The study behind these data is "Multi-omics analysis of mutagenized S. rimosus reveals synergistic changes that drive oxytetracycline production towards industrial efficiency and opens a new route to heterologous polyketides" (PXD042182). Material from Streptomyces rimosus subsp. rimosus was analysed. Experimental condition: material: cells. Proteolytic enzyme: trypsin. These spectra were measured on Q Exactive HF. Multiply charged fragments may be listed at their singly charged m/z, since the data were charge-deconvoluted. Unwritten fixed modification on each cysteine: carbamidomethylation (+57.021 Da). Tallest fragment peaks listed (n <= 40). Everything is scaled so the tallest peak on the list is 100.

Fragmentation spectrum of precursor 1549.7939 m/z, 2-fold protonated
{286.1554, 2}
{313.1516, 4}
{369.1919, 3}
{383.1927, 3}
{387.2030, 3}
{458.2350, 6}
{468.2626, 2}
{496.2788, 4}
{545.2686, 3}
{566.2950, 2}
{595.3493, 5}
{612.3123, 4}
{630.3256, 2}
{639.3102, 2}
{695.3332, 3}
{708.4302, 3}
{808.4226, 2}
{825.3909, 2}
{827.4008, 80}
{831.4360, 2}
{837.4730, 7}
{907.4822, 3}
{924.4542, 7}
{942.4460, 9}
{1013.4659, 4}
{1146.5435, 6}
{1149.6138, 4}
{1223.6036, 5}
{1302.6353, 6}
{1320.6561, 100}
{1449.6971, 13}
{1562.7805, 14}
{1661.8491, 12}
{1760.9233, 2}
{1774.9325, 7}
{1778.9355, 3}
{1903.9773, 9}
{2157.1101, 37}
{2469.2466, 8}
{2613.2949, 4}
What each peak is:
  458.2350 y4
  545.2686 y5
  827.4008 y8
  1013.4659 y10
  1223.6036 y12
  1320.6561 y13
  1449.6971 y14
  1562.7805 y15
  1661.8491 y16
  831.4360 y16++
  1774.9325 y17
  1903.9773 y18
  2157.1101 y21
  2469.2466 y24
  286.1554 b2
  387.2030 b3
  630.3256 b6
  1778.9355 b17
  1302.6353 y13-H2O
  369.1919 b3-H2O
  468.2626 b4-H2O
  612.3123 b6-H2O
  924.4542 b9-H2O
  1760.9233 b17-H2O
  313.1516 int. PSQ
  383.1927 int. PGVE
  496.2788 int. PGVEI
  566.2950 int. PSQPGV
  595.3493 int. PGVEIV
Ranking:
1. WVTVGSPSQPGVEIVLEPPLADPNASPADR, 99%
Elemental formula: C138H216N36O45; Theoretical neutral mass: 3097.5720 Da; Error: +0.4 ppm; Explained intensity: 88%; Bond coverage: 15 of 29; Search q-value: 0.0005; Species: Streptomyces rimosus; Neutral mass: 3097.573 Da; Residues whose order the peaks leave open: W1-V2, V4-S6, P7-Q9, P10-V12, P19-L20, A21-D22, P23-A25, P27-R30